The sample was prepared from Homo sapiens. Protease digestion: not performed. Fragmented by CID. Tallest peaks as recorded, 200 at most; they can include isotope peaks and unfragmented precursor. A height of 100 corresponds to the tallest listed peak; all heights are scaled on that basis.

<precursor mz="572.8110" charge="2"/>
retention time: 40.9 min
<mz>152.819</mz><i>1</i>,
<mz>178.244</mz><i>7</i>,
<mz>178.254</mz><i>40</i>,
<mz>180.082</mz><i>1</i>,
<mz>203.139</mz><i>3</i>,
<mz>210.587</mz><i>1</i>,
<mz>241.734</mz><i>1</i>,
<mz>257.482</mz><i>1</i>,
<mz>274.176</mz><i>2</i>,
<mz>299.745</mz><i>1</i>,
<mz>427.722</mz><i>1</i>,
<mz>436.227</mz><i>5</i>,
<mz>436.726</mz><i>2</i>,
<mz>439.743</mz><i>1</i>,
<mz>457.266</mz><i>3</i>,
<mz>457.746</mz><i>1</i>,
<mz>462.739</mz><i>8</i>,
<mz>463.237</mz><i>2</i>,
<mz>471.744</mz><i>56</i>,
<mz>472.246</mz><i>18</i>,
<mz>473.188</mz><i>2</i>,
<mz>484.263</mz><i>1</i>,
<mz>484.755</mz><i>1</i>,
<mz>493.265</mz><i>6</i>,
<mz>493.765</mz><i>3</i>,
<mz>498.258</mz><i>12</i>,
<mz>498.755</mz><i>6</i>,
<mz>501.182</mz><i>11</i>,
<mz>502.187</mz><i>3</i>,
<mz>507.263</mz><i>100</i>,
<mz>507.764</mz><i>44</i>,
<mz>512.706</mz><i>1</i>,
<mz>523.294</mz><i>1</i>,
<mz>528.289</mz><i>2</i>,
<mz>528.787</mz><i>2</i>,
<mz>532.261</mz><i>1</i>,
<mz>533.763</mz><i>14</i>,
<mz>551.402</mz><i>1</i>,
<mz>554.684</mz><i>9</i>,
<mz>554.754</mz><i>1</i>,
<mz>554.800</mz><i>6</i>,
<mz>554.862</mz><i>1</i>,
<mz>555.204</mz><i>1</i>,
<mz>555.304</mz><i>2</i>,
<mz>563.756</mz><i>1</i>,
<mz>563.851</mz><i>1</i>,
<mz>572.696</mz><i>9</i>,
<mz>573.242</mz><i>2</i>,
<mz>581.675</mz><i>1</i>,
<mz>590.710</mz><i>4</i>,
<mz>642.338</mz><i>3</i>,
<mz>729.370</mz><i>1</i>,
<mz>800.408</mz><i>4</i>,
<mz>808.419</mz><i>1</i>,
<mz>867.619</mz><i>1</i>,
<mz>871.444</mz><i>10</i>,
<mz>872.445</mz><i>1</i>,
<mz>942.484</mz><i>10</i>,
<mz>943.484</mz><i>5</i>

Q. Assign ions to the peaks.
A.
- y2 +AL, 203.139
- y3 +A, 274.176
- b5, 642.338
- b6 +S, 729.370
- b7 +A, 800.408
- b8 +A, 871.444
- b8^2+, 436.227
- b9 +A, 942.484
- b9^2+, 471.744
- b10^2+ +A, 507.263
- b9-H2O^2+, 462.739
- b10-H2O^2+, 498.258
- b8^2+ isotope, 436.726
- b9-H2O^2+ isotope, 463.237
- b9^2+ isotope, 472.246
- b10-H2O^2+ isotope, 498.755
- b10^2+ isotope, 507.764
- b8 isotope, 872.445
- b9 isotope, 943.484

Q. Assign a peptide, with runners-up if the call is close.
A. M(ox)PRQLSAAAAL
Assignment confidence: 99%

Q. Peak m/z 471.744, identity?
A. Peak at m/z 471.744, assigned b9^2+: the first 9 residues (MPRQLSAAA), charge 2+.